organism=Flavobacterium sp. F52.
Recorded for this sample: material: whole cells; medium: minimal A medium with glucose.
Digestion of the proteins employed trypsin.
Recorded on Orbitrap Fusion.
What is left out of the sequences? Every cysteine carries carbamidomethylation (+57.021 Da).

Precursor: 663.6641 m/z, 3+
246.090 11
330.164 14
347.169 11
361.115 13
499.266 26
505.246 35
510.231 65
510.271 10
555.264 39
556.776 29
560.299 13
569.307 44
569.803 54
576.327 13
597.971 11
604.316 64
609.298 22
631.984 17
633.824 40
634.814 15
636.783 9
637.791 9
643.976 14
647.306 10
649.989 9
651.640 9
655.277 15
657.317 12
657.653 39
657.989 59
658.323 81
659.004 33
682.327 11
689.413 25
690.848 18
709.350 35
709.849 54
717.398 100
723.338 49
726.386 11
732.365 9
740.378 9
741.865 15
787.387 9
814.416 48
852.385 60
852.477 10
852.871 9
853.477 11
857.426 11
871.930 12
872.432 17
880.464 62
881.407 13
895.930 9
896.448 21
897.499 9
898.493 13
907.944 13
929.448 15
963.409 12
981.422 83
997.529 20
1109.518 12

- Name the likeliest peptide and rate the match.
    RFNSVIYKEENVYGDR (99%)

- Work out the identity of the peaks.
  717.40 → b6
981.42 → y8
658.32 → prec-NH3^3 iso1
510.23 → y4
604.32 → b5
880.46 → b7
852.39 → y7
657.99 → prec-NH3^3
723.34 → y6
569.31 → b9^2
633.82 → b10^2
657.65 → prec-H2O^3
555.26 → y9^2
505.25 → b4
609.30 → y5
690.85 → b11^2
907.94 → b15^2
560.30 → b9-H2O^2
576.33 → a5
963.41 → y8-H2O
1109.52 → y9
347.17 → y3
682.33 → b11-NH3^2
740.38 → b12^2

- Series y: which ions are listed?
  y3, y4, y5, y6, y7, y8 and y9.

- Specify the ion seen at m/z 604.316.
  mz=604.316; ion=b5; description=the first 5 residues (RFNSV), charge 1+

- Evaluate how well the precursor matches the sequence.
  Since the calculated m/z is 663.6657, the error works out to -2.4 ppm.